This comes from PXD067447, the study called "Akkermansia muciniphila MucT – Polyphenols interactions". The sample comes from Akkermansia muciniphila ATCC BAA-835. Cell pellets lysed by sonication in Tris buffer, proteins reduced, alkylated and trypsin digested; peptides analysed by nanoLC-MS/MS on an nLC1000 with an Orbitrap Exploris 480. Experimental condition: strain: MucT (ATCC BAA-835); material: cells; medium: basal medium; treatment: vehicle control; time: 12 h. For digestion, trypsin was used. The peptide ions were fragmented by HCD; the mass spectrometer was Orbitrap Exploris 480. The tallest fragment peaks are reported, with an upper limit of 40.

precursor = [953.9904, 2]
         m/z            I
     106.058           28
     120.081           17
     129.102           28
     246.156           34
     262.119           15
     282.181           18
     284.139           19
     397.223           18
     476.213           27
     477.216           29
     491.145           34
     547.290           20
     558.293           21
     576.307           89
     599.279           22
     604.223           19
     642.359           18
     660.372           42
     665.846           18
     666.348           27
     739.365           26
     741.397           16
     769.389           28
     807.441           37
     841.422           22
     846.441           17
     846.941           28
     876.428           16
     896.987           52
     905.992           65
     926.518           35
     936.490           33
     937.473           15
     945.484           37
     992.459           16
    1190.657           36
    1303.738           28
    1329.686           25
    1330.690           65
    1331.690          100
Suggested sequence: MEDDIICTEKIIAERK
Reliability: 0.60
Next best: none in contention
Assignments:
mz,ion
129.102,y1-H2O
491.145,b4
604.223,b5
945.484,p-NH3²⁺
1190.657,y10
1303.738,y11